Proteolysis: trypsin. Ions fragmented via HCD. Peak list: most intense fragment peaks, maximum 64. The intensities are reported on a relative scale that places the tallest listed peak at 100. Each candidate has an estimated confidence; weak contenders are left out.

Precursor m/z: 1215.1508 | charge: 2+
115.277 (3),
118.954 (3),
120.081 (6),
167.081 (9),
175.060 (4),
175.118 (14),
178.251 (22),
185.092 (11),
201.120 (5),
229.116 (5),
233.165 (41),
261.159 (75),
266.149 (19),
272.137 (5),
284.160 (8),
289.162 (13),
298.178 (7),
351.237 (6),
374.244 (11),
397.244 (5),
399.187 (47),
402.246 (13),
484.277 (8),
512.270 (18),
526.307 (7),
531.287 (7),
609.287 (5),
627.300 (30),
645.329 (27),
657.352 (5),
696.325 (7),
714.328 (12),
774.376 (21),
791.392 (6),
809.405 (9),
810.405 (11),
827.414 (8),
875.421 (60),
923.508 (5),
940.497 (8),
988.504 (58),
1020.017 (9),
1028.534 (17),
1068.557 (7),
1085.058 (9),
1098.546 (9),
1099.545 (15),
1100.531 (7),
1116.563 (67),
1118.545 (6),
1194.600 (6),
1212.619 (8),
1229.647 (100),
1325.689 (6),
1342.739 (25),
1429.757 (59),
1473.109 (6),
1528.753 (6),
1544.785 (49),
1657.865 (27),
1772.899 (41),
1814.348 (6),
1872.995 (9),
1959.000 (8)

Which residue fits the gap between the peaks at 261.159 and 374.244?
Gap: 113.085 | Match: leucine or isoleucine (L/I) | Residue mass: 113.084

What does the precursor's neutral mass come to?
The value is 2428.287 Da, the product of (m/z − 1.00728) and 2.

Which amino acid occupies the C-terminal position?
That is arginine (R).

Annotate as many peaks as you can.
175.118 y1 | 289.162 y2 | 402.246 y3 | 531.287 y4 | 645.329 y5 | 774.376 y6 | 875.421 y7 | 988.504 y8 | 1116.563 y9 | 1229.647 y10 | 1342.739 y11 | 1429.757 y12 | 1544.785 y13 | 1657.865 y14 | 1772.899 y15 | 1959.000 y17 | 1028.534 y18++ | 261.159 b2 | 374.244 b3 | 272.137 y2-NH3 | 1098.546 y9-H2O | 1099.545 y9-NH3 | 1212.619 y10-NH3 | 1020.017 y18-NH3++ | 233.165 a2 | 167.081 int. PS-H2O | 185.092 int. PS | 229.116 int. DL | 266.149 int. PSV-H2O | 284.160 int. PSV | 298.178 int. LPS | 397.244 int. LPSV | 399.187 int. PSVD | 512.270 int. PSVDL | 627.300 int. PSVDLD | 120.081 F immonium

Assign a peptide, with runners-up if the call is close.
LFLPSVDLDSILQLTENELNR
Certainty: 0.99